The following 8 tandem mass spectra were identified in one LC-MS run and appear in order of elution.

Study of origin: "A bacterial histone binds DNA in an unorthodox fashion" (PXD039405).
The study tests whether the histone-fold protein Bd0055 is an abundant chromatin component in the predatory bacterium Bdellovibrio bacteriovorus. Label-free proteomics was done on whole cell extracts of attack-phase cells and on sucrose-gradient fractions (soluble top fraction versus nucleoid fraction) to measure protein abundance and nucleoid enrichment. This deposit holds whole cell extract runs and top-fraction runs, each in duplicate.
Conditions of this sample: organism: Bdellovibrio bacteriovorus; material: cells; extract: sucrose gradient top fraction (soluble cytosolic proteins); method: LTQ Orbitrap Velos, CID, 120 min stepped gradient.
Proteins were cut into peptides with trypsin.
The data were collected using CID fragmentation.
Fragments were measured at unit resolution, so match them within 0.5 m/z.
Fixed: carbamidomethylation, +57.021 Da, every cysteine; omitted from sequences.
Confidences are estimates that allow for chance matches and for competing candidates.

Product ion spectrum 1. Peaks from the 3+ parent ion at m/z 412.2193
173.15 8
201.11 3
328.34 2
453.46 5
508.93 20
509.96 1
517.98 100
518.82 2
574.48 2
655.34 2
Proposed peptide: SIEIHPAENPK
Est. probability: 90%
Other possibilities: none in contention
Modifications: none; Matched intensity: 95%
What each peak is:
| m/z | ion |
|---|---|
| 655.34 | y6 |
| 453.46 | y8^2 |
| 517.98 | y9^2 |
| 201.11 | b2 |
| 508.93 | y9-H2O^2 |
| 173.15 | a2 |

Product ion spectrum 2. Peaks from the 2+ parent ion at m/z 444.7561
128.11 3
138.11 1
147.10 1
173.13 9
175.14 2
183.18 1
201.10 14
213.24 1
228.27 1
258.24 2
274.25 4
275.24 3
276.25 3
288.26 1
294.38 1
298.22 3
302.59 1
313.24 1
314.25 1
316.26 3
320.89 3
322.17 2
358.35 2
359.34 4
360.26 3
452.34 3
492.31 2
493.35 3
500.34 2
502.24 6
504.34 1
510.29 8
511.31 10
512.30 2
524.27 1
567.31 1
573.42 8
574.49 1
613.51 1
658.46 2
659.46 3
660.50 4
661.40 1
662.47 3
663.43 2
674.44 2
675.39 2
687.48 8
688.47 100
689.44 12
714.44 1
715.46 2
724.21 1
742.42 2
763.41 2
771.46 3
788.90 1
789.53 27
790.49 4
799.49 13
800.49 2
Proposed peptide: VTDALIEK
Est. probability: 99%
Other possibilities: none in contention
Modifications: none; Matched intensity: 60%
What each peak is:
| m/z | ion |
|---|---|
| 276.25 | y2 |
| 573.42 | y5 |
| 688.47 | y6 |
| 789.53 | y7 |
| 201.10 | b2 |
| 316.26 | b3 |
| 771.46 | y7-H2O |
| 298.22 | b3-H2O |
| 173.13 | a2 |
| 359.34 | a4 |
| 574.49 | y5 M+1 |
| 689.44 | y6 M+1 |
| 790.49 | y7 M+1 |

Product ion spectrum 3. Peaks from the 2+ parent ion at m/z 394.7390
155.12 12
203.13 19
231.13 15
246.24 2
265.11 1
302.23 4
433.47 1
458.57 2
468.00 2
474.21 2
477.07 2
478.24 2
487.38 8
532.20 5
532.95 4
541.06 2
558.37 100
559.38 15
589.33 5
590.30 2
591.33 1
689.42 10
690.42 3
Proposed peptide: VMAIGGLK
Est. probability: 90%
Other possibilities: none in contention
Modifications: none; Matched intensity: 79%
What each peak is:
| m/z | ion |
|---|---|
| 487.38 | y5 |
| 558.37 | y6 |
| 689.42 | y7 |
| 231.13 | b2 |
| 302.23 | b3 |
| 203.13 | a2 |
| 559.38 | y6 M+1 |
| 690.42 | y7 M+1 |

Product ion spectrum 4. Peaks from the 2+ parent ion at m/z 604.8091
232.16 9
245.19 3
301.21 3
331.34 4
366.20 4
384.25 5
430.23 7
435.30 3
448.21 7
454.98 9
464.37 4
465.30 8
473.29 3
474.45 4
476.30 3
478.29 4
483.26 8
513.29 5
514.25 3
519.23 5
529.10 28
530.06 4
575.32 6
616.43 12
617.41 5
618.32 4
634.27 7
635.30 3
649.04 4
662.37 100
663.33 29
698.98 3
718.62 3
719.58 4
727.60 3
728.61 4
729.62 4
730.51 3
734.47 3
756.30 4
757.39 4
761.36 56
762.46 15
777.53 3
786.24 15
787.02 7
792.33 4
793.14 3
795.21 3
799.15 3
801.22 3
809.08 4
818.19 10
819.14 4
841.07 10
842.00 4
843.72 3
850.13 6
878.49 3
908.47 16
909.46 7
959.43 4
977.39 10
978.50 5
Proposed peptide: AGATM[Oxidation]VSPFVGR
Est. probability: 99%
Other possibilities: none in contention
Modifications: oxidation on M5; Matched intensity: 64%
What each peak is:
| m/z | ion |
|---|---|
| 232.16 | y2 |
| 331.34 | y3 |
| 478.29 | y4 |
| 575.32 | y5 |
| 662.37 | y6 |
| 761.36 | y7 |
| 908.47 | y8 |
| 454.98 | y8^2 |
| 301.21 | b4 |
| 448.21 | b5 |
| 634.27 | b7 |
| 878.49 | b9 |
| 977.39 | b10 |
| 430.23 | b5-H2O |
| 529.10 | b6-H2O |
| 959.43 | b10-H2O |
| 519.23 | a6 |
| 530.06 | b6-H2O M+1 |
| 635.30 | b7 M+1 |
| 663.33 | y6 M+1 |
| 762.46 | y7 M+1 |
| 909.46 | y8 M+1 |
| 978.50 | b10 M+1 |

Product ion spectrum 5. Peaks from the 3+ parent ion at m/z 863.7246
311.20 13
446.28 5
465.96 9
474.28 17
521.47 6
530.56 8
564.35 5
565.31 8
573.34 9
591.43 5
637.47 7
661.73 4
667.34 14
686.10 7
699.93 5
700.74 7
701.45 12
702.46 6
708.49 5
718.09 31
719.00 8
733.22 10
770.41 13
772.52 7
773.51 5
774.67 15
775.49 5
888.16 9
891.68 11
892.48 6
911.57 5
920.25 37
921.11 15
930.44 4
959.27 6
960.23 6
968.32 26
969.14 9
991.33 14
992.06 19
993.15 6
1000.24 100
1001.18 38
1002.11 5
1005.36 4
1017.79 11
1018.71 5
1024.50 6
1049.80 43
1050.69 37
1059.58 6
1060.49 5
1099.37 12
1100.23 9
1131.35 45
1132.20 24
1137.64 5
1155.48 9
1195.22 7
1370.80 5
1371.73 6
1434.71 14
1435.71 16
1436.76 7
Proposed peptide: EAQYVCGPHLPYDEASAHEM[Oxidation]IR
Est. probability: 99%
Other possibilities: none in contention
Modifications: oxidation on M20; Matched intensity: 55%
What each peak is:
| m/z | ion |
|---|---|
| 564.35 | y4 |
| 701.45 | y5 |
| 772.52 | y6 |
| 930.44 | y8 |
| 465.96 | y8^2 |
| 1059.58 | y9 |
| 530.56 | y9^2 |
| 1434.71 | y12 |
| 718.09 | y12^2 |
| 774.67 | y13^2 |
| 891.68 | y15^2 |
| 920.25 | y16^2 |
| 1000.24 | y17^2 |
| 667.34 | y17^3 |
| 1049.80 | y18^2 |
| 1131.35 | y19^2 |
| 1195.22 | y20^2 |
| 591.43 | b5 |
| 1155.48 | b10 |
| 708.49 | b12^2 |
| 311.20 | b3-H2O |
| 474.28 | b4-H2O |
| 573.34 | b5-H2O |
| 733.22 | b6-H2O |
| 1024.50 | b9-H2O |
| 1137.64 | b10-H2O |
| 702.46 | y5 M+1 |
| 1060.49 | y9 M+1 |

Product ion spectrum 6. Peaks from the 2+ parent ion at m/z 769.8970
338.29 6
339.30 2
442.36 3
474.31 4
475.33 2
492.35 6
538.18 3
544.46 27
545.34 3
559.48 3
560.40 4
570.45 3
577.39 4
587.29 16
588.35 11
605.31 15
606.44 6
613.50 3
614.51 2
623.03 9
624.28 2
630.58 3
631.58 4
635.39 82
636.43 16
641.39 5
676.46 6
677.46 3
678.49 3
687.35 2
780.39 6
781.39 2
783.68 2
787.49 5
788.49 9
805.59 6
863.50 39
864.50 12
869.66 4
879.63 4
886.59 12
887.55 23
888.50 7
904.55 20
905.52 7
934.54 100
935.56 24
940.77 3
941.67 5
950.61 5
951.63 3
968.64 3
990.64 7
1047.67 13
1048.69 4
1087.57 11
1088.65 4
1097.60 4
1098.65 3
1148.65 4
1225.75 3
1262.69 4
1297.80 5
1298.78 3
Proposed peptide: IYNTLAEVPAEYR
Est. probability: 99%
Other possibilities: none in contention
Modifications: none; Matched intensity: 74%
What each peak is:
| m/z | ion |
|---|---|
| 338.29 | y2 |
| 635.39 | y5 |
| 863.50 | y7 |
| 934.54 | y8 |
| 1047.67 | y9 |
| 1148.65 | y10 |
| 1262.69 | y11 |
| 492.35 | b4 |
| 605.31 | b5 |
| 676.46 | b6 |
| 805.59 | b7 |
| 904.55 | b8 |
| 623.03 | y11-H2O^2 |
| 474.31 | b4-H2O |
| 587.29 | b5-H2O |
| 787.49 | b7-H2O |
| 788.49 | b7-NH3 |
| 886.59 | b8-H2O |
| 887.55 | b8-NH3 |
| 577.39 | a5 |
| 606.44 | b5 M+1 |
| 636.43 | y5 M+1 |
| 677.46 | b6 M+1 |
| 864.50 | y7 M+1 |
| 888.50 | b8-NH3 M+1 |
| 905.52 | b8 M+1 |
| 935.56 | y8 M+1 |
| 1048.69 | y9 M+1 |

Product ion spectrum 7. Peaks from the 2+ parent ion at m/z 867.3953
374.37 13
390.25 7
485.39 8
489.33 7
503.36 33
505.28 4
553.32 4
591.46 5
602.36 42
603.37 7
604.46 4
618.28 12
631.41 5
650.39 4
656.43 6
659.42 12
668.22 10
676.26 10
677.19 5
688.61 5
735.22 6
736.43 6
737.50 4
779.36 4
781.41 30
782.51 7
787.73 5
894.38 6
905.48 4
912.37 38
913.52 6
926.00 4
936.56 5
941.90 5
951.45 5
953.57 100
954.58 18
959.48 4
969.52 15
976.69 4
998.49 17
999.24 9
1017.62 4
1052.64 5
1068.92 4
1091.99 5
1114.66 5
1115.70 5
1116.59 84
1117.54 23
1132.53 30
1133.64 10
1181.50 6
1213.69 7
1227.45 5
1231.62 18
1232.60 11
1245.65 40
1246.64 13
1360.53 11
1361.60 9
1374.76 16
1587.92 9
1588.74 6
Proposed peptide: LDMEEYMGYVENLK
Est. probability: 99%
Other possibilities: none in contention
Modifications: none; Matched intensity: 77%
What each peak is:
| m/z | ion |
|---|---|
| 374.37 | y3 |
| 503.36 | y4 |
| 602.36 | y5 |
| 953.57 | y8 |
| 1116.59 | y9 |
| 1245.65 | y10 |
| 1374.76 | y11 |
| 489.33 | b4 |
| 618.28 | b5 |
| 781.41 | b6 |
| 912.37 | b7 |
| 969.52 | b8 |
| 1132.53 | b9 |
| 1231.62 | b10 |
| 1360.53 | b11 |
| 1587.92 | b13 |
| 485.39 | y4-H2O |
| 936.56 | y8-NH3 |
| 894.38 | b7-H2O |
| 951.45 | b8-H2O |
| 1213.69 | b10-H2O |
| 603.37 | y5 M+1 |
| 782.51 | b6 M+1 |
| 913.52 | b7 M+1 |
| 954.58 | y8 M+1 |
| 1117.54 | y9 M+1 |
| 1133.64 | b9 M+1 |
| 1232.60 | b10 M+1 |
| 1246.64 | y10 M+1 |
| 1361.60 | b11 M+1 |
| 1588.74 | b13 M+1 |

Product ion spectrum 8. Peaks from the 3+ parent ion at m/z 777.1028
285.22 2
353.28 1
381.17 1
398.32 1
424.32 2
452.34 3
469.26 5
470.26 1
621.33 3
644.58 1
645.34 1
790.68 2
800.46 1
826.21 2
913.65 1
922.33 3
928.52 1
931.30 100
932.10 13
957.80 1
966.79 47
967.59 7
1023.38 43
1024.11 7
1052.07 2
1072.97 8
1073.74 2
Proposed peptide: ANVLAPLASETVHILLNNTGGPK
Est. probability: 90%
Other possibilities: none in contention
Modifications: none; Matched intensity: 82%
What each peak is:
| m/z | ion |
|---|---|
| 826.21 | y16^2 |
| 931.30 | y18^2 |
| 621.33 | y18^3 |
| 966.79 | y19^2 |
| 1023.38 | y20^2 |
| 1072.97 | y21^2 |
| 285.22 | b3 |
| 398.32 | b4 |
| 469.26 | b5 |
| 452.34 | b5-NH3 |
| 470.26 | b5 M+1 |